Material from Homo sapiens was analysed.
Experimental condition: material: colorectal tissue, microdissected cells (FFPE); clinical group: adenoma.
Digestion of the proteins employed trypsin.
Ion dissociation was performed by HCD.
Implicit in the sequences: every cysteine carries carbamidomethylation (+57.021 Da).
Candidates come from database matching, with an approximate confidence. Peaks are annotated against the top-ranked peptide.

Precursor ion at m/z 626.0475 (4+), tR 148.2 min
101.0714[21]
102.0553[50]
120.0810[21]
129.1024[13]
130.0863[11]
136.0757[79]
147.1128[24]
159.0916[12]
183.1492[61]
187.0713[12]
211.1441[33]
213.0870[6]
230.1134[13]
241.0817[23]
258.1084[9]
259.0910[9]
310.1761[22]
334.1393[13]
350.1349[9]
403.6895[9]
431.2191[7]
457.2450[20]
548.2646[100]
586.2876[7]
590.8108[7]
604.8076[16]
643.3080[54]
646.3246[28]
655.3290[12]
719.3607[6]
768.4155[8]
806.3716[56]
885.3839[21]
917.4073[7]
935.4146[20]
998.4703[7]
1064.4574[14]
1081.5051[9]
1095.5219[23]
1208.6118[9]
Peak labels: 147.1128 (y1) | 310.1761 (y2) | 457.2450 (y3) | 586.2876 (y4) | 643.3080 (y5) | 806.3716 (y6) | 403.6895 (y6²⁺) | 935.4146 (y7) | 1064.4574 (y8) | 211.1441 (b2) | 768.4155 (b6) | 1095.5219 (b9) | 548.2646 (b9²⁺) | 1208.6118 (b10) | 604.8076 (b10²⁺) | 655.3290 (b11²⁺) | 719.3607 (b12²⁺) | 129.1024 (y1-H2O) | 130.0863 (y1-NH3) | 917.4073 (y7-H2O) | 646.3246 (b11-H2O²⁺) | 183.1492 (a2) | 187.0713 (GE internal) | 213.0870 (PD internal) | 230.1134 (TQ internal) | 241.0817 (EE-H2O internal) | 258.1084 (QE internal) | 259.0910 (EE internal) | 334.1393 (GEF internal) | 350.1349 (EYG internal) | 101.0714 (immonium Q) | 102.0553 (immonium E) | 120.0810 (immonium F) | 136.0757 (immonium Y) | 159.0916 (immonium W)
Top hit: PIWTRNPDDITQEEYGEFYK, firm, 99%
Molecular formula: C114H161N27O37 | Theoretical neutral mass: 2500.1547 Da | Error: +2.5 ppm | Explained intensity: 94% | Bond coverage: 13 of 19 | Source protein: Heat shock protein HSP 90-beta (HSP90AB1, P08238) | Location: 287-306 | Measured neutral mass: 2500.161 Da | Order not fixed by the main ion series: P1-I2, W3-N6, P7-D9